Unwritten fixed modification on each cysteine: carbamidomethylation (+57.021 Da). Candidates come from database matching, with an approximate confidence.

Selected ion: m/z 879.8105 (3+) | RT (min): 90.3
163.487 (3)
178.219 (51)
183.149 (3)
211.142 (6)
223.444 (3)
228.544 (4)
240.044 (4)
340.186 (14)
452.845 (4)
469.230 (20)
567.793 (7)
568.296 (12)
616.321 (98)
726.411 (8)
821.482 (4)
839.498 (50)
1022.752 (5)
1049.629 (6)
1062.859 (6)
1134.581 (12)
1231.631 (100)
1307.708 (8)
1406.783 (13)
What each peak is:
- 1134.58: y9
- 567.79: y9 2+
- 1231.63: y10 +P
- 616.32: y10 2+
- 726.41: b6
- 839.50: b7 +I
- 1049.63: b9 +PL
- 1307.71: b11 +EE
- 1406.78: b12 +V
- 821.48: b7-H2O
- 183.15: internal-IP-CO
- 211.14: internal-IP
- 340.19: internal-PLE
- 469.23: internal-PLEE
- 568.30: internal-PLEEV
What it could be: {"LK(+114.04)AELGIPLEEVPPEEINYLTR": 0.90}
Modifications: a diglycine remnant of ubiquitin on K2
Matched intensity: 82%
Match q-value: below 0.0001
Precursor neutral mass: 2636.410 Da
Order taken from the database: L1-G6, P8-L9, P14-R22

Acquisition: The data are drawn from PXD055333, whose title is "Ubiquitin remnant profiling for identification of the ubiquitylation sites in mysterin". The sample under study is from Homo sapiens. Experimental condition: strain: HEK293T; material: cells; genotype: mysterin RING finger mutant (H4014N) overexpression; extract: K-ε-GG ubiquitin remnant peptide enrichment. The peptides come from proteins digested with trypsin. The instrument in this experiment was Orbitrap Fusion Lumos; ions were fragmented by HCD.